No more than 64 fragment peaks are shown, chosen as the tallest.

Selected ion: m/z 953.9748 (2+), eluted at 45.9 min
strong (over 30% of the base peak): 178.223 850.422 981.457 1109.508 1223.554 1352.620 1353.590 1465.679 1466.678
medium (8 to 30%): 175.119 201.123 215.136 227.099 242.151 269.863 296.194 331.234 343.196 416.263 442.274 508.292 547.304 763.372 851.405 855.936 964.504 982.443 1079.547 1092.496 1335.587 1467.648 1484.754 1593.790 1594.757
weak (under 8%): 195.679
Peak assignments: y1+ +R (175.119), y3+ +QL (416.263), y4+ +M (547.304), y6+ +SE (763.372), y7+ +S (850.422), y8+ +M (981.457), y9+ +Q (1109.508), y10+ +N (1223.554), y11+ +E (1352.620), y12+ +L (1465.679), b2+ +VT (201.123), b4+ +LQ (442.274), y9-NH3+ (1092.496), y11-NH3+ (1335.587), b3-H2O+ (296.194), LQ internal (242.151), TLQ internal (343.196), y12+ 13C (1466.678)
Top hit: VTLQLENQMSSEMQLR
Match probability: 99%
Alternatives: -
Modified residues: none
Formula: C78H135N23O28S2
Mass error: +3.3 ppm
Explained intensity: 61%
Neutral mass: 1905.935 Da
Residues whose order the peaks leave open: V1-T2, L3-Q4, S11-E12, Q14-L15

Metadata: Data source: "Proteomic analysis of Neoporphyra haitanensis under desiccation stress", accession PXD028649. The biological source of the sample is Pyropia haitanensis. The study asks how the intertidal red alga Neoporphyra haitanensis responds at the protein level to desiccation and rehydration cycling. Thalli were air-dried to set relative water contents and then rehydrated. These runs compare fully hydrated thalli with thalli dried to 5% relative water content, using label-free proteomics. Sample details: material: thalli; treatment: hydrated (control). Digestion was done with trypsin. Recorded with HCD fragmentation (instrument: Orbitrap Fusion Lumos).